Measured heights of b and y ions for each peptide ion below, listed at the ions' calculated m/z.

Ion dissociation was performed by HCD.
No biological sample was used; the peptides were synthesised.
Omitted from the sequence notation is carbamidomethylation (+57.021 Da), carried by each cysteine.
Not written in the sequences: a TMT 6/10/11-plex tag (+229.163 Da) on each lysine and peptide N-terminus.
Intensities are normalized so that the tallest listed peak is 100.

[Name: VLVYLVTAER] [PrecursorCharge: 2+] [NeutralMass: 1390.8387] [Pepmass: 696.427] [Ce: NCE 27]
mass=175.119;height=80 <y1>
mass=329.239;height=100 <b1>
mass=375.199;height=8 <y3>
mass=442.323;height=37 <b2>
mass=476.246;height=7 <y4>
mass=541.391;height=42 <b3>
mass=575.315;height=10 <y5>
mass=688.399;height=23 <y6>
mass=704.454;height=22 <b4>
mass=817.539;height=15 <b5>
mass=851.462;height=32 <y7>
mass=916.607;height=26 <b6>
mass=950.531;height=23 <y8>
mass=1017.655;height=6 <b7>
mass=1063.615;height=51 <y9>
mass=1217.734;height=22 <b9>

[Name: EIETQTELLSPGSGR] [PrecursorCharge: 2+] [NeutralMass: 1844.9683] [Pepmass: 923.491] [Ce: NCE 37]
mass=175.119;height=20 <y1>
mass=232.140;height=6 <y2>
mass=319.172;height=4 <y3>
mass=359.213;height=100 <b1>
mass=376.194;height=4 <y4>
mass=472.297;height=35 <b2>
mass=473.247;height=50 <y5>
mass=560.279;height=31 <y6>
mass=601.339;height=54 <b3>
mass=673.363;height=16 <y7>
mass=702.387;height=21 <b4>
mass=786.447;height=33 <y8>
mass=830.446;height=26 <b5>
mass=915.489;height=15 <y9>
mass=931.493;height=15 <b6>
mass=1016.537;height=22 <y10>
mass=1060.536;height=44 <b7>
mass=1144.596;height=11 <y11>
mass=1173.620;height=28 <b8>
mass=1245.643;height=28 <y12>
mass=1286.704;height=12 <b9>
mass=1373.736;height=7 <b10>
mass=1374.686;height=25 <y13>
mass=1470.789;height=1 <b11>
mass=1487.770;height=23 <y14>

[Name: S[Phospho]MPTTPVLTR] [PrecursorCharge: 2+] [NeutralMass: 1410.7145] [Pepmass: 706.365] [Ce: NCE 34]
mass=175.119;height=79 <y1>
mass=276.167;height=13 <y2>
mass=389.251;height=11 <y3>
mass=397.169;height=56 <b1>
mass=442.764;height=5 <y8^2>
mass=528.209;height=7 <b2>
mass=585.372;height=37 <y5>
mass=686.420;height=9 <y6>
mass=787.467;height=8 <y7>
mass=827.357;height=5 <b5>
mass=884.520;height=100 <y8>
mass=1015.560;height=45 <y9>
mass=1023.478;height=8 <b7>

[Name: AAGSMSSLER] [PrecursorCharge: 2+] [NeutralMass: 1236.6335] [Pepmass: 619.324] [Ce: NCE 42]
mass=175.119;height=100 <y1>
mass=301.207;height=36 <b1>
mass=304.162;height=8 <y2>
mass=372.244;height=18 <b2>
mass=417.246;height=5 <y3>
mass=429.266;height=14 <b3>
mass=504.278;height=8 <y4>
mass=516.298;height=46 <b4>
mass=591.310;height=7 <y5>
mass=647.338;height=24 <b5>
mass=722.350;height=4 <y6>
mass=734.370;height=24 <b6>
mass=809.382;height=4 <y7>
mass=821.402;height=35 <b7>
mass=866.404;height=12 <y8>
mass=934.487;height=6 <b8>
mass=937.441;height=18 <y9>

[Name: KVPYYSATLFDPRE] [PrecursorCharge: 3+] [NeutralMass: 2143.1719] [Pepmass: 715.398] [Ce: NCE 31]
mass=294.218;height=1 <b1^2>
mass=343.752;height=4 <b2^2>
mass=401.214;height=100 <y3>
mass=473.810;height=5 <b4^2>
mass=555.342;height=5 <b5^2>
mass=587.428;height=3 <b1>
mass=598.858;height=8 <b6^2>
mass=634.376;height=11 <b7^2>
mass=684.900;height=20 <b8^2>
mass=686.497;height=4 <b2>
mass=741.442;height=10 <b9^2>
mass=814.976;height=3 <b10^2>
mass=872.490;height=78 <b11^2>
mass=1267.745;height=1 <b7>

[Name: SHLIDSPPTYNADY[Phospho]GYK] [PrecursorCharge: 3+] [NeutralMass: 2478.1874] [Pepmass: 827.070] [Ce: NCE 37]
mass=284.176;height=20 <b3^2>
mass=317.202;height=12 <b1>
mass=340.718;height=13 <b4^2>
mass=376.276;height=91 <y1>
mass=398.232;height=24 <b5^2>
mass=441.748;height=36 <b6^2>
mass=454.261;height=79 <b2>
mass=490.274;height=38 <b7^2>
mass=538.801;height=6 <b8^2>
mass=539.339;height=36 <y2>
mass=567.345;height=77 <b3>
mass=589.324;height=5 <b9^2>
mass=596.361;height=66 <y3>
mass=680.429;height=37 <b4>
mass=795.456;height=100 <b5>
mass=799.360;height=14 <y11^2>
mass=839.390;height=38 <y4>
mass=882.488;height=54 <b6>
mass=954.417;height=32 <y5>
mass=1025.454;height=24 <y6>
mass=1139.497;height=16 <y7>

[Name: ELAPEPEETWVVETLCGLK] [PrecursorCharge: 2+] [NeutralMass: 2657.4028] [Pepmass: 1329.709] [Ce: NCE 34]
mass=359.213;height=31 <b1>
mass=376.276;height=29 <y1>
mass=472.297;height=51 <b2>
mass=543.334;height=100 <b3>
mass=546.381;height=15 <y3>
mass=706.412;height=16 <y4>
mass=769.429;height=44 <b5>
mass=819.496;height=10 <y5>
mass=920.544;height=21 <y6>
mass=945.498;height=5 <y14^2>
mass=1049.586;height=16 <y7>
mass=1124.567;height=7 <b8>
mass=1148.655;height=26 <y8>
mass=1225.615;height=5 <b9>
mass=1247.723;height=13 <y9>
mass=1433.802;height=9 <y10>
mass=1510.763;height=5 <b11>
mass=1534.850;height=5 <y11>
mass=1663.893;height=5 <y12>

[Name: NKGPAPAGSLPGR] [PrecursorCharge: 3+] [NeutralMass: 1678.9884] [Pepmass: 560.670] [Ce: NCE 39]
mass=175.119;height=72 <y1>
mass=232.140;height=4 <y2>
mass=329.193;height=69 <y3>
mass=344.213;height=42 <b1>
mass=351.239;height=30 <b2^2>
mass=377.714;height=2 <y8^2>
mass=379.750;height=87 <b3^2>
mass=428.276;height=21 <b4^2>
mass=442.277;height=16 <y4>
mass=463.795;height=100 <b5^2>
mass=512.321;height=7 <b6^2>
mass=529.309;height=11 <y5>
mass=547.840;height=31 <b7^2>
mass=576.351;height=47 <b8^2>
mass=586.331;height=38 <y6>
mass=619.867;height=34 <b9^2>
mass=657.368;height=36 <y7>
mass=668.899;height=10 <y12^2>
mass=676.409;height=4 <b10^2>
mass=701.471;height=9 <b2>
mass=753.446;height=7 <b12^2>
mass=754.421;height=88 <y8>
mass=758.492;height=18 <b3>
mass=825.458;height=18 <y9>
mass=855.545;height=3 <b4>
mass=922.510;height=34 <y10>
mass=926.582;height=12 <b5>
mass=979.532;height=40 <y11>
mass=1151.694;height=3 <b8>

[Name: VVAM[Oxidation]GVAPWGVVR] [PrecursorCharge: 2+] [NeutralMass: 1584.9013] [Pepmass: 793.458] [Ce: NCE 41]
mass=175.119;height=49 <y1>
mass=274.187;height=7 <y2>
mass=329.239;height=100 <b1>
mass=373.256;height=3 <y3>
mass=428.307;height=52 <b2>
mass=430.277;height=9 <y4>
mass=499.344;height=34 <b3>
mass=616.357;height=3 <y5>
mass=646.380;height=4 <b4>
mass=703.401;height=8 <b5>
mass=713.409;height=23 <y6>
mass=784.446;height=15 <y7>
mass=802.469;height=6 <b6>
mass=873.507;height=7 <b7>
mass=883.515;height=6 <y8>
mass=940.536;height=31 <y9>

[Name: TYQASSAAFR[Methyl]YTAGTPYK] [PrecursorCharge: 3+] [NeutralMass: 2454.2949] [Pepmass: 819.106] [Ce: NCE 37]
mass=318.700;height=9 <y3^2>
mass=331.218;height=49 <b1>
mass=376.276;height=53 <y1>
mass=494.281;height=23 <b2>
mass=539.339;height=12 <y2>
mass=622.340;height=36 <b3>
mass=636.392;height=100 <y3>
mass=650.367;height=5 <y9^2>
mass=663.854;height=4 <b10^2>
mass=693.377;height=19 <b4>
mass=723.901;height=4 <y10^2>
mass=737.440;height=8 <y4>
mass=745.385;height=4 <b11^2>
mass=759.419;height=6 <y11^2>
mass=780.409;height=13 <b5>
mass=794.461;height=31 <y5>
mass=794.938;height=5 <y12^2>
mass=795.909;height=7 <b12^2>
mass=831.428;height=4 <b13^2>
mass=838.454;height=8 <y13^2>
mass=859.939;height=7 <b14^2>
mass=865.498;height=24 <y6>
mass=867.441;height=13 <b6>
mass=881.970;height=14 <y14^2>
mass=910.462;height=15 <b15^2>
mass=917.488;height=15 <y15^2>
mass=938.478;height=19 <b7>
mass=966.546;height=20 <y7>
mass=981.518;height=17 <y16^2>
mass=1009.515;height=38 <b8>
mass=1040.521;height=5 <b17^2>
mass=1063.049;height=23 <y17^2>
mass=1129.609;height=23 <y8>
mass=1156.584;height=15 <b9>

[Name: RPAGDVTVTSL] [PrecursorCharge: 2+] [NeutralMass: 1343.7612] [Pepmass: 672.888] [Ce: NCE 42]
mass=132.102;height=11 <y1>
mass=219.134;height=22 <y2>
mass=320.182;height=2 <y3>
mass=363.708;height=100 <b5^2>
mass=386.271;height=14 <b1>
mass=413.243;height=14 <b6^2>
mass=463.766;height=43 <b7^2>
mass=513.301;height=11 <b8^2>
mass=563.825;height=3 <b9^2>
mass=607.341;height=1 <b10^2>
mass=611.383;height=2 <b4>
mass=726.410;height=26 <b5>
mass=825.478;height=6 <b6>
mass=926.526;height=12 <b7>
mass=1025.594;height=2 <b8>

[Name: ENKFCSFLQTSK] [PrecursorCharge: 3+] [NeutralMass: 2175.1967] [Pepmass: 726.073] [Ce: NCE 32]
mass=346.711;height=2 <y4^2>
mass=359.213;height=13 <b1>
mass=376.276;height=19 <y1>
mass=415.760;height=11 <b3^2>
mass=463.308;height=42 <y2>
mass=473.256;height=4 <b2>
mass=489.295;height=16 <b4^2>
mass=564.355;height=72 <y3>
mass=569.310;height=31 <b5^2>
mass=612.826;height=44 <b6^2>
mass=686.360;height=100 <b7^2>
mass=692.414;height=69 <y4>
mass=742.902;height=96 <b8^2>
mass=805.498;height=39 <y5>
mass=806.932;height=81 <b9^2>
mass=852.481;height=8 <y10^2>
mass=857.455;height=22 <b10^2>
mass=900.971;height=13 <b11^2>
mass=909.503;height=23 <y11^2>
mass=952.567;height=14 <y6>
mass=977.582;height=2 <b4>
mass=1039.599;height=13 <y7>
mass=1137.613;height=3 <b5>
mass=1199.629;height=7 <y8>
mass=1371.713;height=6 <b7>
mass=1484.797;height=5 <b8>
mass=1612.856;height=2 <b9>